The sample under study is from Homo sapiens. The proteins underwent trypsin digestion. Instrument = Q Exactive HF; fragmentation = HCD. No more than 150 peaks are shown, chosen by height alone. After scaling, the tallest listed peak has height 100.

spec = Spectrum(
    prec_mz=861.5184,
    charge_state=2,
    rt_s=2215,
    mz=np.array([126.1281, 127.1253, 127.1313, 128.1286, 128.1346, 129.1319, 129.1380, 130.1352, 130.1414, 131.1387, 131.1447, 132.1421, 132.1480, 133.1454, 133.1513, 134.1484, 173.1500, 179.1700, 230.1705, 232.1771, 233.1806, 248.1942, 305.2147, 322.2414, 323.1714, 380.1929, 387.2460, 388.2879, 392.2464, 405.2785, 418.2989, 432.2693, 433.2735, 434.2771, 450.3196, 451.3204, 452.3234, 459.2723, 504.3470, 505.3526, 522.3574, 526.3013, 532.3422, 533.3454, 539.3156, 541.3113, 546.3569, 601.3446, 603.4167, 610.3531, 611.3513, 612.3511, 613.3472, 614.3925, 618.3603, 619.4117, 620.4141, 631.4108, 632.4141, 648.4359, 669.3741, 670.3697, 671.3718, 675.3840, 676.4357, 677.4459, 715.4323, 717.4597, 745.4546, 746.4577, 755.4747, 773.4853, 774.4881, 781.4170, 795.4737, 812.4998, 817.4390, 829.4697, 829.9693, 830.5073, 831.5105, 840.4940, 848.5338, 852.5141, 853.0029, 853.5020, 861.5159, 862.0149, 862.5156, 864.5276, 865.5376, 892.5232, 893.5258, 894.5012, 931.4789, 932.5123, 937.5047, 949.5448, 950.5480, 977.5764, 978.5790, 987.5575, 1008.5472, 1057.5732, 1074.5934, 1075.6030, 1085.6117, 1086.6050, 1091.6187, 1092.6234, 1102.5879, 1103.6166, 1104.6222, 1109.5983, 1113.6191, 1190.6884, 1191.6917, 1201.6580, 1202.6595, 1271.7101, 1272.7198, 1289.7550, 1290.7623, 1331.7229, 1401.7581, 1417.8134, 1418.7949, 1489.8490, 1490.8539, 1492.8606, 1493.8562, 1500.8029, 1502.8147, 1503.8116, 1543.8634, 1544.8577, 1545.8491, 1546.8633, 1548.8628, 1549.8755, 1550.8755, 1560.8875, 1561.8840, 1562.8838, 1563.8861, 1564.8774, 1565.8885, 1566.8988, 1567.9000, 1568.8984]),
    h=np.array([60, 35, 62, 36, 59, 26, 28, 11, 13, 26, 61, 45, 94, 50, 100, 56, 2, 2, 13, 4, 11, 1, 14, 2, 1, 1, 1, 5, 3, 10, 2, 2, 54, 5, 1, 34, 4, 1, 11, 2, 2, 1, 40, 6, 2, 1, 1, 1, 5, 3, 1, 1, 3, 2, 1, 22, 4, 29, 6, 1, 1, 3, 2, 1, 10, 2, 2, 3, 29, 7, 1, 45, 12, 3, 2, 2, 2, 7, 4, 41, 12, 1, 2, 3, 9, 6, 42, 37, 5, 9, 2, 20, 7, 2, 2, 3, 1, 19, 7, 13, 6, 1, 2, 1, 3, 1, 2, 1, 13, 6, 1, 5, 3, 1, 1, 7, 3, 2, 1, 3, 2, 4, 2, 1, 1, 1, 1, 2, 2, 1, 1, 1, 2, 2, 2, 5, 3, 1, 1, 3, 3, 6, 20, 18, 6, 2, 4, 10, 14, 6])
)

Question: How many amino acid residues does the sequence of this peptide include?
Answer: 11 residues.

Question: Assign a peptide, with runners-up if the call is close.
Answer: (tmtpro)-QVVNFGPGPAK(tmtpro)
ID confidence: 99%

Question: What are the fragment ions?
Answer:
133.1513  reporter
132.1480  reporter
127.1313  reporter
131.1447  reporter
126.1281  reporter
128.1346  reporter
134.1484  reporter
433.2735  b1+
133.1454  reporter
132.1421  reporter
773.4853  y5+
861.5159  precursor++
830.5073  y6+
532.3422  b2+
862.0149  precursor++ 13C
128.1286  reporter
127.1253  reporter
451.3204  y1+
631.4108  b3+
745.4546  b4+
129.1380  reporter
129.1319  reporter
131.1387  reporter
619.4117  y3+
892.5232  b5+
949.5448  b6+
305.2147  intact tag
1091.6187  y8+
977.5764  y7+
130.1414  reporter
774.4881  y5+ 13C
831.5105  y6+ 13C
130.1352  reporter
504.3470  a2+
676.4357  y4+
405.2785  a1+
853.0029  precursor-NH3++
864.5276  a5+
1190.6884  y9+
893.5258  b5+ 13C
950.5480  b6+ 13C
746.4577  b4+ 13C
853.5020  precursor-NH3++ 13C
1092.6234  y8+ 13C
632.4141  b3+ 13C
533.3454  b2+ 13C
978.5790  y7+ 13C
1103.6166  b8+
434.2771  b1+ 13C
862.5156  precursor++ 13C2
603.4167  a3+
452.3234  y1+ 13C
620.4141  y3+ 13C
1289.7550  y10+
1191.6917  y9+ 13C
717.4597  a4+
1271.7101  b10+
1104.6222  b8+ 13C
852.5141  precursor-H2O++
1074.5934  y8-NH3+
932.5123  b6-NH3+
865.5376  a5+ 13C
1272.7198  b10+ 13C
1290.7623  y10+ 13C
522.3574  y2+
1085.6117  b8-H2O+
505.3526  a2+ 13C
387.2460  y5++
323.1714  internal PGPA
1075.6030  y8-NH3+ 13C

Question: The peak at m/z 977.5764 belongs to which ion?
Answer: It is y7+ at m/z 977.5764: the last 7 residues (FGPGPAK), charge 1+.

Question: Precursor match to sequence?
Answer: Computed m/z 861.5133, giving +5.9 ppm error.